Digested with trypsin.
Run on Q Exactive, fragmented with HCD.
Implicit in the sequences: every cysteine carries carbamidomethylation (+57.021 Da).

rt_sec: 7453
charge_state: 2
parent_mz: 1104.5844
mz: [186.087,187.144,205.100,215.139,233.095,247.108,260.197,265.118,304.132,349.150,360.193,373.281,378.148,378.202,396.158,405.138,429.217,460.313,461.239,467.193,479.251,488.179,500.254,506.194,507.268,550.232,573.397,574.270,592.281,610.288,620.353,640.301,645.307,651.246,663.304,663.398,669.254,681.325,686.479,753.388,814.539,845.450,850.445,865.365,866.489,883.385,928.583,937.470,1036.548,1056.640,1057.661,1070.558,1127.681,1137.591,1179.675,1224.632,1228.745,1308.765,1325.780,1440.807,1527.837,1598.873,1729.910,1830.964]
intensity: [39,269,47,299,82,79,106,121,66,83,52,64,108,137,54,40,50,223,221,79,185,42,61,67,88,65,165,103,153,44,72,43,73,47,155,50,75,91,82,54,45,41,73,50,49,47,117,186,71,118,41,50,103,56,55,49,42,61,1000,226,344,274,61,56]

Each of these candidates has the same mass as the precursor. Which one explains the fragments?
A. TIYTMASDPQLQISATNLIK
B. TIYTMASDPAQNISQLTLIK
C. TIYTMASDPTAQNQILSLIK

C

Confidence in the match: near certain, 99%
What each peak is:
| m/z | ion |
|---|---|
| 1325.780 | y12 |
| 1527.837 | y14 |
| 215.139 | b2 |
| 1598.873 | y15 |
| 187.144 | a2 |
| 1440.807 | y13 |
| 460.313 | y4 |
| 461.239 | b4-18 |
| 479.251 | b4 |
| 573.397 | y5 |
| 592.281 | b5-18 |
| 378.202 | b3 |
| 265.118 | internal YT |
| 1056.640 | y9 |
| 928.583 | y8 |
| 378.148 | internal YTM-18 |
| 260.197 | y2 |
| 1127.681 | y10 |
| 681.325 | b6 |
| 233.095 | internal TM |
| 686.479 | y6 |
| 467.193 | internal YTMA |
| 247.108 | internal YT-18 |
| 304.132 | internal TMA |
| 373.281 | y3 |
| 1729.910 | y16 |
| 1830.964 | y17 |
| 396.158 | internal YTM |
| 360.193 | b3-18 |
| 663.398 | y12^2 |
| 205.100 | internal TM-28 |
| 883.385 | b8 |
| 814.539 | y7 |
| 610.288 | b5 |
| 640.301 | internal PTAQNQ |